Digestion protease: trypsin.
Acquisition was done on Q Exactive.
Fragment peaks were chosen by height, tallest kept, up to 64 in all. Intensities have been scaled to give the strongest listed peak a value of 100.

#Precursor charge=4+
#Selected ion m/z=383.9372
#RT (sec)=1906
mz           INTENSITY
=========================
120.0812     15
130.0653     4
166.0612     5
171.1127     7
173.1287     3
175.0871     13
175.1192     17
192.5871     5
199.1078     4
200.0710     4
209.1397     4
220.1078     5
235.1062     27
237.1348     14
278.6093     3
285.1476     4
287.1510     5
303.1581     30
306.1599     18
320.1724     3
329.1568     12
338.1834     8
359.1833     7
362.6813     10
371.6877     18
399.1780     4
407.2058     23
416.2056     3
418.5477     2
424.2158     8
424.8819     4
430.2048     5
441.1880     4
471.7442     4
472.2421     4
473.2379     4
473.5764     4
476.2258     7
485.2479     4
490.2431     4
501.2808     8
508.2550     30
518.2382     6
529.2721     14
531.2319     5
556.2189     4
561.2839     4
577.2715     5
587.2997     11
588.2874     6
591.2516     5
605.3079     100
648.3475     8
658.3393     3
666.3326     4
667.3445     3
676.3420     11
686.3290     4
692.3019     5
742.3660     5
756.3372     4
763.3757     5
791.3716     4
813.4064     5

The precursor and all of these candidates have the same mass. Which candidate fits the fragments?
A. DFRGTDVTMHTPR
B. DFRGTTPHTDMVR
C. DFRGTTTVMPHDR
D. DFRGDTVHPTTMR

The answer is D. b and y ions matched in the spectrum: 10 for A, 6 for B, 6 for C and 15 for D.

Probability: 99%
Assigned peaks:
605.3079 → y5
303.1581 → y5++
508.2550 → y4
235.1062 → a2
407.2058 → y3
306.1599 → y2
371.6877 → y6++
175.1192 → y1
120.0812 → imm(F)
237.1348 → internal VH
329.1568 → internal RGD
587.2997 → y5-H2O
362.6813 → y6-H2O++
338.1834 → internal TVH
424.2158 → y11+++
171.1127 → internal PT-CO
476.2258 → b4
588.2874 → y5-NH3
430.2048 → internal RGDT
692.3019 → b6
742.3660 → y6
591.2516 → b5
763.3757 → a7
473.5764 → y12+++ isotope
490.2431 → y4-H2O
472.2421 → y8++ isotope
791.3716 → b7
471.7442 → y8++
473.2379 → y12+++
199.1078 → internal PT
209.1397 → internal VH-CO
320.1724 → internal TVH-H2O